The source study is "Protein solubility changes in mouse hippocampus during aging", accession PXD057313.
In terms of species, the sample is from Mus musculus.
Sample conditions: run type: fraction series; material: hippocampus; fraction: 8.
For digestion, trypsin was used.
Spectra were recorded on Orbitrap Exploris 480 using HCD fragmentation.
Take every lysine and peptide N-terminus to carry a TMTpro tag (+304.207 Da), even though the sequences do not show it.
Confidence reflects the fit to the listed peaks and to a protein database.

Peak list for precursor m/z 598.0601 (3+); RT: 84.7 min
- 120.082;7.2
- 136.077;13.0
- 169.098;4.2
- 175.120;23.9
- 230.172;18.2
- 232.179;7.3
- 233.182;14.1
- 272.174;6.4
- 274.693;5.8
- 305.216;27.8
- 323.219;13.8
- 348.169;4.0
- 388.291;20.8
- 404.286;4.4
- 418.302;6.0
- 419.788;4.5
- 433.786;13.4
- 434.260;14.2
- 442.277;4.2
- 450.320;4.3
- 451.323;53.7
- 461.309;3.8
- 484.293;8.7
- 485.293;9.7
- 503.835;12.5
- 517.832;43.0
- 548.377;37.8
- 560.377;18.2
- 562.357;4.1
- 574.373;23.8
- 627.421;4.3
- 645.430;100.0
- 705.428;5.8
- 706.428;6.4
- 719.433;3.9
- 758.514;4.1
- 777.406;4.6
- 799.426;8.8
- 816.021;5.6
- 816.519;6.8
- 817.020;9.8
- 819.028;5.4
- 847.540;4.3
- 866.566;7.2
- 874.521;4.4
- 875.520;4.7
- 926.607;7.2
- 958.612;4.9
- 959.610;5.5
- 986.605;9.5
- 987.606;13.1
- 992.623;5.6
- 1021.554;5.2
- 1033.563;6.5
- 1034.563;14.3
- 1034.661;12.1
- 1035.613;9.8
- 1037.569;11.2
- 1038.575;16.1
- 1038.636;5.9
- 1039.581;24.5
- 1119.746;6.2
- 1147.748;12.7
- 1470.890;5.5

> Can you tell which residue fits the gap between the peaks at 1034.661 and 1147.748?
The peaks are 113.087 apart, matching leucine or isoleucine (L/I) with residue mass 113.084.

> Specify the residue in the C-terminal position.
It is lysine (K).

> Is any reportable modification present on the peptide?
No, nothing to report.

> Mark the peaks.
451.323 -> y1+ | 548.377 -> y2+ | 274.693 -> y2++ | 645.430 -> y3+ | 323.219 -> y3++ | 758.514 -> y4+ | 926.607 -> y6+ | 434.260 -> b1+ | 866.566 -> b2+ | 433.786 -> b2++ | 1034.661 -> b4+ | 517.832 -> b4++ | 1147.748 -> b5+ | 574.373 -> b5++ | 627.421 -> y3-H2O+ | 1119.746 -> a5+ | 169.098 -> internal PA | 305.216 -> tag ion

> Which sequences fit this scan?
EKPAIPPK
Est. probability: 0.99

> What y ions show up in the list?
y1, y2, y3, y4 and y6.

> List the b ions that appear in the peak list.
b1, b2, b4 and b5.

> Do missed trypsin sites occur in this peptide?
None were missed.